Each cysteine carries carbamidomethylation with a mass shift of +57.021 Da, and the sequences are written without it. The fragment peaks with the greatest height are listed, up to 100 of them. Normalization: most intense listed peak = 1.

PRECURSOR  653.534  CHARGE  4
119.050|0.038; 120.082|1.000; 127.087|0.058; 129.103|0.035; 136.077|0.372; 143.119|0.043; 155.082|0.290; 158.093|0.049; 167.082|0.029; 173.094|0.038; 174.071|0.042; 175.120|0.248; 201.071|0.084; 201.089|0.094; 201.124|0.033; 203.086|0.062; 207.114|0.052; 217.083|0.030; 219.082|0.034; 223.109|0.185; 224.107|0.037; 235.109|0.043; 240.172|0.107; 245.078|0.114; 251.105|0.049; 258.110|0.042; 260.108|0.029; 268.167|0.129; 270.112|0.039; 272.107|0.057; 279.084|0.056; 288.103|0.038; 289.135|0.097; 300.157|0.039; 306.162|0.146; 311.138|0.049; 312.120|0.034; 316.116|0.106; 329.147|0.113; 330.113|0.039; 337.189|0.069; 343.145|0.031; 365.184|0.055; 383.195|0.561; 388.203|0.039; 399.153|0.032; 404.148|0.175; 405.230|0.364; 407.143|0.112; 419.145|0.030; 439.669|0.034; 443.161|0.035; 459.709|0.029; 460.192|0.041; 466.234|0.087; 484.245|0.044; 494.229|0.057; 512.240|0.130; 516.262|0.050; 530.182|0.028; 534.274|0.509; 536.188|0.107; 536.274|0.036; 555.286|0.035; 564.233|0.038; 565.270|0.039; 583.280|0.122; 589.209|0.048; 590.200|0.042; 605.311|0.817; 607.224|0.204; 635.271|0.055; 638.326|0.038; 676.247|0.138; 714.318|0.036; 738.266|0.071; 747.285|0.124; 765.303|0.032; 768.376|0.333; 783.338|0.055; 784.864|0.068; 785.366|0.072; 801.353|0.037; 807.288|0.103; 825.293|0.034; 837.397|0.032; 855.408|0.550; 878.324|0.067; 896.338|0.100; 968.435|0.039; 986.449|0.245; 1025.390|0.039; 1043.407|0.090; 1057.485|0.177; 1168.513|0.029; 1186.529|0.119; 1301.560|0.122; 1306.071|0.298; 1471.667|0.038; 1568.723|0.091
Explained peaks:
175.120 → y1
306.162 → y2
405.230 → y3
534.274 → y4
605.311 → y5
768.376 → y6
855.408 → y7
986.449 → y8
1057.485 → y9
1186.529 → y10
1301.560 → y11
1471.667 → y13
1568.723 → y14
784.864 → y14++
279.084 → b2
407.143 → b3
536.188 → b4
607.224 → b5
738.266 → b6
825.293 → b7
896.338 → b8
1043.407 → b9
158.093 → y1-NH3
289.135 → y2-NH3
388.203 → y3-NH3
516.262 → y4-H2O
837.397 → y7-H2O
968.435 → y8-H2O
1168.513 → y10-H2O
343.145 → b3-CH4SO
589.209 → b5-H2O
590.200 → b5-NH3
807.288 → b7-H2O
878.324 → b8-H2O
1025.390 → b9-H2O
127.087 → internal-PG-CO
155.082 → internal-PG
173.094 → internal-EA-CO
201.071 → internal-MS-H2O
201.089 → internal-EA
203.086 → internal-AM
207.114 → internal-YA-CO
217.083 → internal-DE-CO
219.082 → internal-MS
223.109 → internal-SY-CO
235.109 → internal-YA
245.078 → internal-DE
251.105 → internal-SY
258.110 → internal-QE
260.108 → internal-MQ
268.167 → internal-PGI
300.157 → internal-AEV
311.138 → internal-QEA-H2O
316.116 → internal-DEA
329.147 → internal-QEA
383.195 → internal-PGID
460.192 → internal-MQEA
512.240 → internal-PGIDE
583.280 → internal-PGIDEA
120.082 → imm(F)
136.077 → imm(Y)
785.366 → y14++ iso1
Proposed sequence: M(ox)MQEAMSAFPGIDEAMSYAEVMR
Reliability: 0.50
Close rivals: MM(ox)QEAMSAFPGIDEAMSYAEVMR (0.50)
Protein match: ATPase GET3 (GET3, O43681)

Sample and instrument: The biological material was derived from Homo sapiens. Digestion enzyme: trypsin. Fragmentation was carried out by HCD.